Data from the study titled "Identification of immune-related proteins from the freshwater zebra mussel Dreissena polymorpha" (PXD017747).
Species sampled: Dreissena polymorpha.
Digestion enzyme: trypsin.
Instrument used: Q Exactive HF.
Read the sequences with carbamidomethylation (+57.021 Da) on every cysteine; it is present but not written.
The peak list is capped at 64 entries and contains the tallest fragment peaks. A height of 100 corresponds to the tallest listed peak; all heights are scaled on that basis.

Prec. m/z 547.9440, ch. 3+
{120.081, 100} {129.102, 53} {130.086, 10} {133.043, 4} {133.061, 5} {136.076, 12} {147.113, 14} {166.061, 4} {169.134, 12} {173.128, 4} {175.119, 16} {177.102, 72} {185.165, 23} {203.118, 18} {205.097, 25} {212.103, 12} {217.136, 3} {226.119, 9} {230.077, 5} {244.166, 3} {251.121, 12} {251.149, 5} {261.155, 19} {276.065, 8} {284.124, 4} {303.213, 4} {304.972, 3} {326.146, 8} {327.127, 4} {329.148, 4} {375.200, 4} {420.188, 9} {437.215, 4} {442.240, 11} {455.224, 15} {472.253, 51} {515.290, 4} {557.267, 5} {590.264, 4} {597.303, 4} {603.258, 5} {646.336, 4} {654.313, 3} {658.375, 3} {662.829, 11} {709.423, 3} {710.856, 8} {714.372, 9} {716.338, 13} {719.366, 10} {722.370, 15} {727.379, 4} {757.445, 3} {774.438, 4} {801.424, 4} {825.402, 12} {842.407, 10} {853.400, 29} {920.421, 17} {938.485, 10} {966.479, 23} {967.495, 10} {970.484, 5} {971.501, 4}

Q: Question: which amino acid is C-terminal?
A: It is lysine (K).

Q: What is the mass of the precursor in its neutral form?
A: Multiplying (m/z − 1.00728) by 3 gives a neutral mass of 1640.810 Da.

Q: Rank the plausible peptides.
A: GFLMAERDIHPNNK
Confidence: very strong

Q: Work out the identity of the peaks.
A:
Imm-F 120.081
a2+ 177.102
y1-H2O+ 129.102
y4+ 472.253
b2+ 205.097
y2+ 261.155
b8+ 920.421
y4-NH3+ 455.224
y1+ 147.113
int PN 212.103
y11++ 662.829
y12++ 719.366
y1-NH3+ 130.086
y12-NH3++ 710.856
int PNN 326.146
int IH 251.149
y10++ 597.303
y3+ 375.200
y11-NH3++ 654.313